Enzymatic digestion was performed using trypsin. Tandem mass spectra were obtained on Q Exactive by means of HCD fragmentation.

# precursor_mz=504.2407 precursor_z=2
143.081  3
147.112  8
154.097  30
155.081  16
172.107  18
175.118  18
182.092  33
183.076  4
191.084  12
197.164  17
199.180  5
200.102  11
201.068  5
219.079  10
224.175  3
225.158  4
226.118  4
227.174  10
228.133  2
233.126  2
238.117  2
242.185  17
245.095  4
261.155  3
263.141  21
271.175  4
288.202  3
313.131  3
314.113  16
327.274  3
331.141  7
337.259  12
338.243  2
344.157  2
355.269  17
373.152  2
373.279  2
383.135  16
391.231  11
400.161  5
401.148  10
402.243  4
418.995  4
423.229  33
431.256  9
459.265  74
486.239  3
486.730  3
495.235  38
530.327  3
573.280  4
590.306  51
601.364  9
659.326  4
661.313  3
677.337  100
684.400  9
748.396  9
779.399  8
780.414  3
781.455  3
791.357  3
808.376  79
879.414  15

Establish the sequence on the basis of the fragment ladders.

Precursor record: m/z 504.2407 | charge 2+ | neutral mass 1006.467 Da.

Beginning at water plus a proton (19.018), read the y ions from the C-terminus:
y1 175.118: +156.100 = R
y2 288.202: +113.084 = L/I
y3 402.243: +114.041 = N
y4 459.265: +57.022 = G
y5 590.306: +131.041 = M
y6 677.337: +87.031 = S
y7 808.376: +131.039 = M
y8 879.414: +71.038 = A
The whole peptide (MH+) lies 128.06 above the last y ion, matching Q

b ions: N-terminus first, starting mass one proton (1.007):
b2 200.102: +199.095 = a gap that fits A + Q (order open)
b3 331.141: +131.039 = M

QAMSMGNLR is the matched peptide, and its calculated mass is 1006.469 Da. The masses do not tell L from I, so that choice is not read from the ladders.

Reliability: near certain
Fragment matches:
* 677.337 = y6
* 808.376 = y7
* 459.265 = y4
* 590.306 = y5
* 495.235 = precursor-H2O²⁺
* 182.092 = b2-H2O
* 172.107 = a2
* 175.118 = y1
* 314.113 = b3-NH3
* 879.414 = y8
* 191.084 = internal MS-CO
* 200.102 = b2
* 401.148 = b4-NH3
* 219.079 = internal MS
* 331.141 = b3
* 201.068 = internal MS-H2O
* 400.161 = b4-H2O
* 183.076 = b2-NH3
* 573.280 = y5-NH3
* 271.175 = y2-NH3
* 659.326 = y6-H2O
* 402.243 = y3
* 313.131 = b3-H2O
* 791.357 = y7-NH3
* 288.202 = y2
* 228.133 = internal NL